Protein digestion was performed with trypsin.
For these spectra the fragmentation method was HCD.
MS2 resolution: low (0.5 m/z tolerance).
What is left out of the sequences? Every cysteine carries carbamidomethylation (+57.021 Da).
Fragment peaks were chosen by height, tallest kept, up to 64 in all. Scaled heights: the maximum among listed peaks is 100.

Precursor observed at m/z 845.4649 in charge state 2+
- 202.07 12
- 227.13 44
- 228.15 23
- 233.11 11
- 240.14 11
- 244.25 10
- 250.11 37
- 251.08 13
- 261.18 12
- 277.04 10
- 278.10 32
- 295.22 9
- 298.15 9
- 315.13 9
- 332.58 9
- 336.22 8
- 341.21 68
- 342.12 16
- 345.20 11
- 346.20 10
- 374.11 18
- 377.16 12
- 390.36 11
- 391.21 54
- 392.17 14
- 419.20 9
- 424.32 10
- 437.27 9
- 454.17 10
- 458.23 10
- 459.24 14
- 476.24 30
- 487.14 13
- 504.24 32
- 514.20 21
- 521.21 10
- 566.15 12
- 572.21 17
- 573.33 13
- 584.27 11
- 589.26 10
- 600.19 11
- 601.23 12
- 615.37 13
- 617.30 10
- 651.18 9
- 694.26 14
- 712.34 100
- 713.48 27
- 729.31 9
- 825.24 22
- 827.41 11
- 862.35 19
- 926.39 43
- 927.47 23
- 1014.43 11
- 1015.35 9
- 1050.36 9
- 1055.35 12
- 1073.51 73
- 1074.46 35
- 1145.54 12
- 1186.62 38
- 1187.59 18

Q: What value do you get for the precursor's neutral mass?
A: 1688.915 Da, found by subtracting 1.00728 from the m/z and multiplying the difference by 2.

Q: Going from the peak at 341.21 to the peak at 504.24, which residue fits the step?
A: A gap of 163.03 fits tyrosine (Y), residue mass 163.06.

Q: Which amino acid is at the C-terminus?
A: Lysine (K).

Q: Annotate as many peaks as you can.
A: b2 (227.13), b3 (341.21), y3 (377.16), a4 (476.24), b4-NH3 (487.14), b4 (504.24), y4 (514.20), a5 (589.26), y5 (615.37), b5 (617.30), y6-H2O (694.26), y6 (712.34), y6 isotope (713.48), y8 (926.39), y8 isotope (927.47), y9 (1073.51), y9 isotope (1074.46), y10 (1186.62), y10 isotope (1187.59)

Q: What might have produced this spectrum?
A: LLNYLFTLPTHTEK
How sure: 99%

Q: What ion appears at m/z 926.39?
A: The identity of the m/z 926.39 peak is y8: the last 8 residues (TLPTHTEK), charge 1+.

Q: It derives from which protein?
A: Uncharacterized protein YydD (yydD, Q45598), residues 174 to 187.

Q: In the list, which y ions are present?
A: y3, y4, y5, y6, y8, y9 and y10.

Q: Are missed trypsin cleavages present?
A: The peptide contains none.